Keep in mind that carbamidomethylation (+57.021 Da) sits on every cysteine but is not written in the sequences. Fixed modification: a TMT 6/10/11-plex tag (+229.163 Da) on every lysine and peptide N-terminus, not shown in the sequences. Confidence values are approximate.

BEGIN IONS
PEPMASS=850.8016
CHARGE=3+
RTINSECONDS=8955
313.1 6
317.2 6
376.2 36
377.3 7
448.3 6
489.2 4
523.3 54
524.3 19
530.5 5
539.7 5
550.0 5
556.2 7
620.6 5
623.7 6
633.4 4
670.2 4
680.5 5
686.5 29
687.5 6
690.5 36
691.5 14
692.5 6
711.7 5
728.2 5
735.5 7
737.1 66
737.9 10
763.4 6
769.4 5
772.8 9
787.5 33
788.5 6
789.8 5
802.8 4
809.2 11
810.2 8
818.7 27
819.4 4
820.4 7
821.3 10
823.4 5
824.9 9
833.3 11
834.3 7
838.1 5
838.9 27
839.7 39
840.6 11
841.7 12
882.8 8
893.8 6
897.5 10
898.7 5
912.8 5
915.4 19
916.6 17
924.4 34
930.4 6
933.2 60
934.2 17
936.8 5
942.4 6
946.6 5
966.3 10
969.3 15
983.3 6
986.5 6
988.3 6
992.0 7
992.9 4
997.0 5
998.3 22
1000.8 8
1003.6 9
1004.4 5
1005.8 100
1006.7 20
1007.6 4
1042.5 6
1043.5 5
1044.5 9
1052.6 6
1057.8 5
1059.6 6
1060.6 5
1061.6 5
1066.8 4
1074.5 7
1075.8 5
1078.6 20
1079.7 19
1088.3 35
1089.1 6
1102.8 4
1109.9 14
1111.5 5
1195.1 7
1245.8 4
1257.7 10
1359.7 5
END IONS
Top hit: LTFVPESLENLYQTYFK
Est. probability: 99%
Monoisotopic mass: 2549.3823 Da
Precursor error: +0.3 ppm
Explained intensity: 48%
Bonds covered: 9 of 16
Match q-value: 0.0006
Measured neutral mass: 2549.383 Da
Fragment annotation: {"1005.8": "b15-H2O^2", "737.1": "b11^2", "933.2": "b14^2", "523.3": "y2", "376.2": "y1", "690.5": "b4", "1088.3": "b16^2", "787.5": "y4 or b5", "686.5": "y3", "818.7": "b12^2", "1078.6": "y6", "524.3": "y2+i", "915.4": "y5", "691.5": "b4+i", "897.5": "y5-H2O", "1003.6": "b7", "882.8": "y12^2 or b13^2", "377.3": "y1+i", "687.5": "y3+i", "1359.7": "b10", "1245.8": "b9"}

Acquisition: Biological source: Homo sapiens. Digestion enzyme: trypsin. Fragmentation: CID; instrument: Orbitrap Fusion. Fragment masses are of low resolution, good to about 0.5 m/z.